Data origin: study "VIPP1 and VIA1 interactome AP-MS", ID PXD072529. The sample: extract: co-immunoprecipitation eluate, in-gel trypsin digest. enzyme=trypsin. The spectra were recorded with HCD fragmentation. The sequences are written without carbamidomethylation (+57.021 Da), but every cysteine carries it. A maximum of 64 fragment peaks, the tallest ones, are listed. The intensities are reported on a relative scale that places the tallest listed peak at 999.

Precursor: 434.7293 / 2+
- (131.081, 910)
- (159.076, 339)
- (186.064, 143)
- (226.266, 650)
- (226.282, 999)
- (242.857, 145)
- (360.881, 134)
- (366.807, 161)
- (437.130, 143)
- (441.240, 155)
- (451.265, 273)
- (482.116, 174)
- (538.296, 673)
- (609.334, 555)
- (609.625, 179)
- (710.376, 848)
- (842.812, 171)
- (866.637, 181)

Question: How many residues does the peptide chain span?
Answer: The peptide is 8 residues long.

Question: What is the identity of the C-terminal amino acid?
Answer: Arginine [R].

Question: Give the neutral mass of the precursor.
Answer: Mass (neutral) 867.444 Da, computed as (m/z − 1.00728) × 2.

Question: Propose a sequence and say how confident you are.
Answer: SATASYLR (near certain, 99%)

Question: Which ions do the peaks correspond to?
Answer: 451.265 y3, 538.296 y4, 609.334 y5, 710.376 y6, 159.076 b2, 131.081 a2

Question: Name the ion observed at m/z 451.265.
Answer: The signal at m/z 451.265 is annotated y3: the last 3 residues (YLR), charge 1+.

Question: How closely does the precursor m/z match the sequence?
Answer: m/z (calc) = 434.7298; error = -1.1 ppm.

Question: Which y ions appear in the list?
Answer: y3, y4, y5 and y6.